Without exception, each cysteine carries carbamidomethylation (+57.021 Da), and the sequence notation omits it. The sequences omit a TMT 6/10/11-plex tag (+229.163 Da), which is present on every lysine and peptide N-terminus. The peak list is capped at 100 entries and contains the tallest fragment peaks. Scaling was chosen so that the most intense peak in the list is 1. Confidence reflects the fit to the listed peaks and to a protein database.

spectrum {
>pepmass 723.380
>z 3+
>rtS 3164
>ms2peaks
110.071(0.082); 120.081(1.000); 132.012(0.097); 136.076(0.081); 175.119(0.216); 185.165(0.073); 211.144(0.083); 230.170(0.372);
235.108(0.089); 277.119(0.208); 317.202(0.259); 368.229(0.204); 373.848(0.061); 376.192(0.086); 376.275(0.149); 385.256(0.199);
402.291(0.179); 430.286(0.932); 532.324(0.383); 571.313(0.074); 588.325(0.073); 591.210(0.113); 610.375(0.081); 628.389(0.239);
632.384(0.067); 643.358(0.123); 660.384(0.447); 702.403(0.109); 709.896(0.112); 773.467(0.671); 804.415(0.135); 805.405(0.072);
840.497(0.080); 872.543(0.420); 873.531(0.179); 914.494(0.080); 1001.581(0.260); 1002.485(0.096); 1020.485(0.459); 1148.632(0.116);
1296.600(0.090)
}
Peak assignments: 175.119 y1 +R | 385.256 y3 +PL | 532.324 y4 +F | 660.384 y5 +Q | 773.467 y6 +I | 872.543 y7 +V | 1001.581 y8 +E | 317.202 b1 +S | 430.286 b2 +I | 804.415 b5 +P[+15.9949]TC | 1020.485 b7 +TD | 1296.600 b9 +FE | 368.229 y3-NH3 | 643.358 y5-NH3 | 1002.485 b7-H2O | 402.291 a2 | 211.144 PL internal | 277.119 FE internal | 591.210 P[+15.9949]TCTD internal | 120.081 Imm-F | 230.170 tag ion
Proposed sequence: SIP[+15.9949]TCTDFEVIQFPLR
Probability correct: 50%

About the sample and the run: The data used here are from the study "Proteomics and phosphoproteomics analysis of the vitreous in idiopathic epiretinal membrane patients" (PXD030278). This one is from Homo sapiens. Sample details: material: vitreous humor. Digestion: trypsin. Fragmentation was carried out by HCD, with Orbitrap Exploris 480 as the instrument.